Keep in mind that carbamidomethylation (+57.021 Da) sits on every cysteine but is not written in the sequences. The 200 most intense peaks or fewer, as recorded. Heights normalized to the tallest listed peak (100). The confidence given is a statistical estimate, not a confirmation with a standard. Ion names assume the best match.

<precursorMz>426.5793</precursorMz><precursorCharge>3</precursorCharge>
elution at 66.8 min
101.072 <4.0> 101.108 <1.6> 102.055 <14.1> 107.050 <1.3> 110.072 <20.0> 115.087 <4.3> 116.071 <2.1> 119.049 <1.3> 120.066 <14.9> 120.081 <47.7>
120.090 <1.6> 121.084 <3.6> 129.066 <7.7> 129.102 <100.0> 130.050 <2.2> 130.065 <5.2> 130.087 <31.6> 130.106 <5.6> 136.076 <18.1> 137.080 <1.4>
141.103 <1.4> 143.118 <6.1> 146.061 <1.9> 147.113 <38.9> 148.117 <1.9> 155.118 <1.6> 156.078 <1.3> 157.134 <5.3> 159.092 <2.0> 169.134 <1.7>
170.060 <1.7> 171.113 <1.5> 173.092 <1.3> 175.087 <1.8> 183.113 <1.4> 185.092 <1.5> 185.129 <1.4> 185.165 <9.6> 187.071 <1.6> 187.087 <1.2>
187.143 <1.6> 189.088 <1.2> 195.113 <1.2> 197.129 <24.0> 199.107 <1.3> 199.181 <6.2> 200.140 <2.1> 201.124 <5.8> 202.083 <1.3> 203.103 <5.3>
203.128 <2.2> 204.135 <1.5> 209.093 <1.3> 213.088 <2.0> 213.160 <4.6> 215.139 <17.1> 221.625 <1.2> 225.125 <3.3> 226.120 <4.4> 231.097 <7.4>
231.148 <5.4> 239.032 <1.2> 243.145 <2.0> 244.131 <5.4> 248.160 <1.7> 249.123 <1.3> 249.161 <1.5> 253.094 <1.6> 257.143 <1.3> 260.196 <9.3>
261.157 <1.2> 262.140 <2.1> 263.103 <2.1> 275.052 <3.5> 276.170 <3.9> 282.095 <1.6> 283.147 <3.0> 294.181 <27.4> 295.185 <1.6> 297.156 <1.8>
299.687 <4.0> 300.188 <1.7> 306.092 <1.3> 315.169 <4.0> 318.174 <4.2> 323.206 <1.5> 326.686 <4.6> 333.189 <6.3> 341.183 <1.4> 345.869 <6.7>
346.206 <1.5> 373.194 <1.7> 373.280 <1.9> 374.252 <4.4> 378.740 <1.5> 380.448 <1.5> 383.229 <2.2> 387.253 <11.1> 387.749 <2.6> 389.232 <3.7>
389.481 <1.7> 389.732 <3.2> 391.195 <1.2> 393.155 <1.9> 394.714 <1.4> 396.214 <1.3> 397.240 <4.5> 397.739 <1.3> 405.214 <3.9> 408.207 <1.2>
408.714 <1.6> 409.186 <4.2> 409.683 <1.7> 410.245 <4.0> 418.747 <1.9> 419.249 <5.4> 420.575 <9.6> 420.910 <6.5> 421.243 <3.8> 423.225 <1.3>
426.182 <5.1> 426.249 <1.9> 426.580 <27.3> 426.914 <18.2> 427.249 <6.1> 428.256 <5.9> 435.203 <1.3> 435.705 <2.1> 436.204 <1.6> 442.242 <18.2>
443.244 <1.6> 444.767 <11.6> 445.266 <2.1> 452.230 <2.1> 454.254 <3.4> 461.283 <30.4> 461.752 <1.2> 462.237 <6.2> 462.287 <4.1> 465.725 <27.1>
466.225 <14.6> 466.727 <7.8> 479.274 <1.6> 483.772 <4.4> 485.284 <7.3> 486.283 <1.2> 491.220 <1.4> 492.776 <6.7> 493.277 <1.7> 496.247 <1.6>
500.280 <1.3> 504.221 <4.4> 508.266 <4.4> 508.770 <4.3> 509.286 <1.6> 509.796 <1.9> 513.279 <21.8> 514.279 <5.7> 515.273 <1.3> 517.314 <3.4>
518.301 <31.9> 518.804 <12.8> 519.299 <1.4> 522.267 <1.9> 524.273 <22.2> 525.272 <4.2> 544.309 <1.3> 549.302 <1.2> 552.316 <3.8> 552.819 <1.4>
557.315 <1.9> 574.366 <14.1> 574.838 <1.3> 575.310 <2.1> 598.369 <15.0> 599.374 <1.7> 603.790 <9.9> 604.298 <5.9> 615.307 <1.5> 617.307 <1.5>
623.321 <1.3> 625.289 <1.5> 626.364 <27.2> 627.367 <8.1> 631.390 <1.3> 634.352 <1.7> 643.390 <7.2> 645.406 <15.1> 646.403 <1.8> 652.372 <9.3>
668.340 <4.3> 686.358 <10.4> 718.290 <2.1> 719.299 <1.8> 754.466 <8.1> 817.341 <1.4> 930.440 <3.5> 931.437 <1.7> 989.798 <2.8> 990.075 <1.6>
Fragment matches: imm K 101.108, a1 102.055, imm F 120.081, imm F M+1 121.084, y1-18 129.102, y1-17 130.087, y1 147.113, y1 M+1 148.117, a2 215.139, b2-18 225.125, y4(2+) 231.148, DKA internal 315.169, y6(2+) 323.206, y9(3+) 345.869, y9(3+) M+1 346.206, y3 374.252, y7-17(2+) 378.740, y7(2+) 387.253, FDK internal 391.195, parent-18(3+) 420.575, parent-18(3+) M+1 420.910, parent-18(3+) M+2 421.243, parent(3+) 426.580, parent(3+) M+1 426.914, parent(3+) M+2 427.249, y8(2+) 444.767, y8(2+) M+1 445.266, y4 461.283, FDKA internal 462.237, y4 M+1 462.287, y9(2+) 518.301, y9(2+) M+1 518.804, y5 574.366, y10(2+) 574.838, y6 645.406, b6-18 686.358
Best match: EIFDKAISARK, 99%
Molecular formula: C57H96N16O17; Mass error: +1.7 ppm; Intensity explained: 42%; Cleavages seen: 9 of 10; Taxon: Homo sapiens; Order not shown by the fragments: A9-R10
Probably mixed in: AVRDALKTEFK, 3+, precursor 426.58. Ions: b2 171.113, y2 294.181, y3 423.225, b4 442.242, b5 513.279, y4 524.273, b6 626.364, y5 652.372

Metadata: Taxon: Homo sapiens. Experimental condition: method: Q Exactive, LC-MS/MS. Cleaved with trypsin. Tandem mass spectra were obtained by HCD.